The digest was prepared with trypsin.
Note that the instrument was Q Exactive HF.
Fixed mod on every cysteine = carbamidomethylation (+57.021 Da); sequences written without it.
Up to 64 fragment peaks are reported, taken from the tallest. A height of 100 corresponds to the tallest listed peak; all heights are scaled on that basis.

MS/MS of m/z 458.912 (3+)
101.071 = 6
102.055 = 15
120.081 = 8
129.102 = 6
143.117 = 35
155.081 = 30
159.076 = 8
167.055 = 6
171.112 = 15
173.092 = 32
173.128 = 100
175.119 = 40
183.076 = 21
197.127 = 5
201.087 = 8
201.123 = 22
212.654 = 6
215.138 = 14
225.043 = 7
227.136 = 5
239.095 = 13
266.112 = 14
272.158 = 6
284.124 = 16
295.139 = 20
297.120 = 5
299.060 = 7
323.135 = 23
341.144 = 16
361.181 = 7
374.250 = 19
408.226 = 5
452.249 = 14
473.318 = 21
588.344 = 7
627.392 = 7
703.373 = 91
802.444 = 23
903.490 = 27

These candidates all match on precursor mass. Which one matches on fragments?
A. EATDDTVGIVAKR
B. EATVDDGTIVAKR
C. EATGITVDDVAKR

Answer: C (EATGITVDDVAKR). Compare the matched b and y ions: 4 for A, 4 for B and 9 for C.

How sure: 0.99
Peaks accounted for: 102.055 is a1; 143.117 is int. GI-CO; 159.076 is int. TG; 171.112 is int. GI; 173.092 is a2; 173.128 is int. TV-CO; 175.119 is y1; 183.076 is b2-H2O; 197.127 is int. IT-H2O; 201.087 is b2; 201.123 is int. TV; 215.138 is int. IT; 272.158 is int. TGI; 284.124 is b3-H2O; 341.144 is b4-H2O; 374.250 is y3; 452.249 is y8^2; 473.318 is y4; 588.344 is y5; 703.373 is y6; 802.444 is y7; 903.490 is y8